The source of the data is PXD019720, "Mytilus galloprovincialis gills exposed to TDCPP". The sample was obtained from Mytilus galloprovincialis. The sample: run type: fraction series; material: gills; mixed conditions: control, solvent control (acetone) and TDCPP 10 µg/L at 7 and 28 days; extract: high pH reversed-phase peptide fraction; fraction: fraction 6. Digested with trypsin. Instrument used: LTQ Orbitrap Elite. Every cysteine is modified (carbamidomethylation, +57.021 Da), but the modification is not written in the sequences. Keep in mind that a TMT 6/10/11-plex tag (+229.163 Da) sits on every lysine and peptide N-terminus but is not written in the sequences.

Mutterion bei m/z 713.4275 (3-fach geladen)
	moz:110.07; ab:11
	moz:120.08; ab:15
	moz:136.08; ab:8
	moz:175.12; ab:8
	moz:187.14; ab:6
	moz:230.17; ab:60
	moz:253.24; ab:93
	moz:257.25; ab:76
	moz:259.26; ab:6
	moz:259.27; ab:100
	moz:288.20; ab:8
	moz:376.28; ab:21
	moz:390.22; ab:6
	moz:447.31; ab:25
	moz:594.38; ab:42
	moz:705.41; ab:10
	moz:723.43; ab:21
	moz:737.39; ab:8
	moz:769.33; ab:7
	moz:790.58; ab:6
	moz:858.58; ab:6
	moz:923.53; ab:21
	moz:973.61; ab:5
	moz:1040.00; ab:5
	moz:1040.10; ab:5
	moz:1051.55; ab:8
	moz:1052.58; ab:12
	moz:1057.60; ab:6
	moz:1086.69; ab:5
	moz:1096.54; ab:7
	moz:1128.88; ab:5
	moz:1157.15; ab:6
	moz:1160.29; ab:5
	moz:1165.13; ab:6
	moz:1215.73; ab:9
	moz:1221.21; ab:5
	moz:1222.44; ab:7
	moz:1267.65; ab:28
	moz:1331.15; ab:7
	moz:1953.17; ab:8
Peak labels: [(376.28, "y1"), (447.31, "y2"), (594.38, "y3"), (723.43, "y4"), (923.53, "y6"), (1052.58, "y7"), (973.61, "b5"), (1086.69, "b6"), (1215.73, "b7"), (705.41, "y4-H2O"), (120.08, "imm F"), (230.17, "whole tag")]
Possible sequences:
  KEGLSIESLEFAK - confident, 99%
Modified residues: only the fixed ones
Elemental formula: C89[13C]12H167N18[15N]3O28
Precursor error: +0.2 ppm
Intensity explained: 35%
Backbone bonds with an ion: 7 of 12
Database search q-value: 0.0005
Protein match: Kynureninase (KYNU, A0A8B6D2X9)
Protein's organism: Mytilus galloprovincialis